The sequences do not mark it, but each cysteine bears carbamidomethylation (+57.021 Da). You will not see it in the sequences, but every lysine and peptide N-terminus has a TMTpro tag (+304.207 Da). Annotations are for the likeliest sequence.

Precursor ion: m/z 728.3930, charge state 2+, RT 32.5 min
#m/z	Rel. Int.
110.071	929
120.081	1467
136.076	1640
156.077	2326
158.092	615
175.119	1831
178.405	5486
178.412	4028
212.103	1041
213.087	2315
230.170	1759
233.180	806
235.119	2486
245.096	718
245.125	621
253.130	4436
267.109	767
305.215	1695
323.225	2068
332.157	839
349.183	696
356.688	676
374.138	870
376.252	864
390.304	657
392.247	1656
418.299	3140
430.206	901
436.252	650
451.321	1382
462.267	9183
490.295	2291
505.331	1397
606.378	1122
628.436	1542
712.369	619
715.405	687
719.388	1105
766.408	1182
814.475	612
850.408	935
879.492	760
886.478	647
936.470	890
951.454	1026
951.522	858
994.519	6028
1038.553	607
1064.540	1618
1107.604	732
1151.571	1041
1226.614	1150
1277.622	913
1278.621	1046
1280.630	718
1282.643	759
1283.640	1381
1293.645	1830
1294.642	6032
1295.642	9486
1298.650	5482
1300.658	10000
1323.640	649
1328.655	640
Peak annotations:
158.092 y1-17
175.119 y1
245.125 y2-17
305.215 whole tag
332.157 y3-17
349.183 y3
392.247 b1
462.267 y4
505.331 b2
606.378 b3
719.388 prec-18^2+
766.408 b4
850.408 y7
879.492 b5
951.454 y8
994.519 b6
1064.540 y9
1107.604 b7
Best match: SITCLDISSR
Conf.: 99%
Modified residues: only the fixed ones; Bond coverage: 8 of 9; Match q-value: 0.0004; Protein: Proteasomal ATPase-associated factor 1 (PAAF1, Q9BRP4); Location: 94-103; Taxon: Homo sapiens; Neutral mass: 1454.771 Da; Order not shown by the fragments: none

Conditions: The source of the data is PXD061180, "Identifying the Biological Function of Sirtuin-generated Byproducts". Sample: Homo sapiens. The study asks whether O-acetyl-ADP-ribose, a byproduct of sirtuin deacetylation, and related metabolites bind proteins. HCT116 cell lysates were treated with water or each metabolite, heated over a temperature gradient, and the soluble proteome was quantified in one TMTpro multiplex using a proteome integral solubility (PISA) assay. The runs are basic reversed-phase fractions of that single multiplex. The digest was prepared with trypsin. MS2 spectra: HCD, acquired on Orbitrap Fusion Lumos.